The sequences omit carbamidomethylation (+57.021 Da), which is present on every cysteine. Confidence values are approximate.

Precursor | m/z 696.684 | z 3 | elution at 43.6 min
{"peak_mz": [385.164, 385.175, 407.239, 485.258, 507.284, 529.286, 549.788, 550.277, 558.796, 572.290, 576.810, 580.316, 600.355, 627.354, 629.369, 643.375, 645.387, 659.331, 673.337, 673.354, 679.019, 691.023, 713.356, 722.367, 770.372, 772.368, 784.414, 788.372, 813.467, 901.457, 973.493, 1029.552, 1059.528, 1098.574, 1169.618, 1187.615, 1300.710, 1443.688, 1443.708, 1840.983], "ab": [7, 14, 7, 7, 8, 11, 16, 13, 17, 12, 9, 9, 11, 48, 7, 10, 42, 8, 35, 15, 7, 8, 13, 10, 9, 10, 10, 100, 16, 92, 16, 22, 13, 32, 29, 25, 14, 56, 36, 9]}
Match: QKAAFVPASESAIDTSYFR
How sure: almost certain, 99%
PTMs: none
Monoisotopic mass: 2087.0324 Da
Bonds covered: 9 of 18
Residues whose order the peaks leave open: Q1-V6, P7-A8, S9-E10, Y17-R19
Labelled peaks: 485.258 = y3, 572.290 = y4, 673.337 = y5, 788.372 = y6, 901.457 = y7, 1059.528 = y9, 1443.688 = y13, 645.387 = b6, 813.467 = b8, 407.239 = b8++, 1029.552 = b10, 558.796 = b11++, 1187.615 = b12, 1300.710 = b13, 713.356 = y13-H2O++, 529.286 = b5-NH3, 1098.574 = b11-H2O, 549.788 = b11-H2O++, 550.277 = b11-NH3++, 1169.618 = b12-H2O, 691.023 = p-NH3+++, 385.175 = int(PASE)

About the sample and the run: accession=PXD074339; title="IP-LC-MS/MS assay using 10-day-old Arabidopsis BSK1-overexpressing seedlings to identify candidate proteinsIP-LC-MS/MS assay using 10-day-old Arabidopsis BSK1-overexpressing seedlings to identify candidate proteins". Biological source: Arabidopsis thaliana. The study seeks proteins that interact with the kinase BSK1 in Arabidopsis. Sample details: material: seedlings; time: 10 days; extract: anti-GFP immunoprecipitation. The peptides result from digestion with trypsin. Acquisition details: instrument timsTOF Pro, fragmentation CID.